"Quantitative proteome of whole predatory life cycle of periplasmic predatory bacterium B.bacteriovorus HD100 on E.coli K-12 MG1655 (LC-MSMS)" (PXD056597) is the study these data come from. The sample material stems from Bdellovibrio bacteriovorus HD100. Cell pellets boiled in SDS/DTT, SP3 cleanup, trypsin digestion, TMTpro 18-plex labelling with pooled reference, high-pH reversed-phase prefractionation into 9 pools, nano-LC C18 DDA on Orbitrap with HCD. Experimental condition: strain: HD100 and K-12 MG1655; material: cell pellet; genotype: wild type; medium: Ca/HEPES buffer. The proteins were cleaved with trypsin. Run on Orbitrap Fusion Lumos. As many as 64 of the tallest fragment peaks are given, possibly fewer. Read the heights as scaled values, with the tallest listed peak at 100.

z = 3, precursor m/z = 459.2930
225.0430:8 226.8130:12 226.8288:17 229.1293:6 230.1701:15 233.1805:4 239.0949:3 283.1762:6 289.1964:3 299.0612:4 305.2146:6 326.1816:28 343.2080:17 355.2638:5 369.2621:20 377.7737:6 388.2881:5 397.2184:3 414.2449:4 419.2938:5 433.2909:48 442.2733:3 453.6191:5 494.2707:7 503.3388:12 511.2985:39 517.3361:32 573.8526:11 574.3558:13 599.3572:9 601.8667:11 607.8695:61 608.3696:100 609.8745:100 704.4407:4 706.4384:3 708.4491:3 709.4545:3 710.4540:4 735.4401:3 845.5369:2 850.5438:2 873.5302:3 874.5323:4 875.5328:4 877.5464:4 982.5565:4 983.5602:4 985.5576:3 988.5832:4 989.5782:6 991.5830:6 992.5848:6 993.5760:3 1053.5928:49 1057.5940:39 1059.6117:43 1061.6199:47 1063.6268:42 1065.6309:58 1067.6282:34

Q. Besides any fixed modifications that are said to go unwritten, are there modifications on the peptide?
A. Yes, namely a TMTpro tag on the N-terminus and a TMTpro tag on K1.

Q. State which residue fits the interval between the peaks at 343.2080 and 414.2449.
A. Difference 71.0369, in line with alanine (A) (residue mass 71.0371).

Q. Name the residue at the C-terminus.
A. That is arginine (R).

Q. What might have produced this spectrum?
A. [TMTpro]-K[TMTpro]QPAPAR (confidence 98%)

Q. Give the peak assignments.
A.
- 433.2909: b2(2+)
- 511.2985: y5
- 517.3361: b4(2+)
- 326.1816: y3-17
- 369.2621: b1(2+)
- 343.2080: y3
- 494.2707: y5-17
- 305.2146: intact tag
- 229.1293: y2-17
- 453.6191: prec-17(3+)
- 414.2449: y4
- 397.2184: y4-17

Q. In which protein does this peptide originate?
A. Tetratricopeptide repeat protein (Bd0831, Q6MPL8), residues 29 to 35.

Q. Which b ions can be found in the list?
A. b1, b2 and b4.